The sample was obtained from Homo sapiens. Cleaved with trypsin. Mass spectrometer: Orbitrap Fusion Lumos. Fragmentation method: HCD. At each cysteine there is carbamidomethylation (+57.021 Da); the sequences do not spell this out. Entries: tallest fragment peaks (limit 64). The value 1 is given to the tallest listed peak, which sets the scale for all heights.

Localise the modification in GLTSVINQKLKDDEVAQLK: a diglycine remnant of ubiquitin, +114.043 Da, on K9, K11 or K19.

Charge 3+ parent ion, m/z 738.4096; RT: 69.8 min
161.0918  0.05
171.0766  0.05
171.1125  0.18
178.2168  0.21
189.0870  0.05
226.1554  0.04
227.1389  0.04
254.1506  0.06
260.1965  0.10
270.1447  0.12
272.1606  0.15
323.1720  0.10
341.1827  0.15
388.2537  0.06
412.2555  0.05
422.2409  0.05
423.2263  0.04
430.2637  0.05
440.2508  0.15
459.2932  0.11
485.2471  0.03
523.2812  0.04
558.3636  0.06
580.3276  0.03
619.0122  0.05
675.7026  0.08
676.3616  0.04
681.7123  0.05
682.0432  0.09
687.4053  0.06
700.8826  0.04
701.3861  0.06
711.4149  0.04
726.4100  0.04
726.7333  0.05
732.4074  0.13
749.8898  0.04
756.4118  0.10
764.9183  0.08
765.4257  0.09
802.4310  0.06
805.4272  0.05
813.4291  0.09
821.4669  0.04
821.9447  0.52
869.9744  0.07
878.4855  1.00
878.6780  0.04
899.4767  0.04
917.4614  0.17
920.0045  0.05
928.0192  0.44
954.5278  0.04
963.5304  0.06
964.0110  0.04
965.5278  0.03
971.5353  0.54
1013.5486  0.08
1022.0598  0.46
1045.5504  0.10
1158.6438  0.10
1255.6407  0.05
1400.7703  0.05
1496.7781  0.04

Result: site K9, GLTSVINQK(gg)LKDDEVAQLK. y9++ at 523.2812, y9 at 1045.5504 and y10 at 1158.6438: consistent with K9, not with K11. Judged by y4 at 459.2932, y8 at 917.4614 and y10 at 1158.6438, the fit is to K9 and not to K19.

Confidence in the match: firm, 99%
Fragment matches: 161.09 (internal TS-CO), 171.08 (internal TS-H2O), 171.11 (b2), 189.09 (internal TS), 254.15 (b3-H2O), 260.20 (y2), 272.16 (b3), 341.18 (b4-H2O), 388.25 (y3), 412.26 (internal VAQL), 440.25 (b5-H2O), 459.29 (y4), 485.25 (internal NQK(gg)), 523.28 (y9++), 558.36 (y5), 681.71 (y17+++), 682.04 (y17+++ isotope), 687.41 (y6), 700.88 (y11++), 701.39 (y11++ isotope), 732.41 (prec-H2O+++), 756.41 (y12-NH3++), 764.92 (y12++), 765.43 (y12++ isotope), 802.43 (y7), 813.43 (y13-NH3++), 821.94 (y13++), 869.97 (y14-NH3++), 878.49 (y14++), 917.46 (y8), 928.02 (y15++), 971.54 (y16++), 1013.55 (y17-NH3++), 1022.06 (y17++), 1045.55 (y9), 1158.64 (y10), 1400.77 (y11)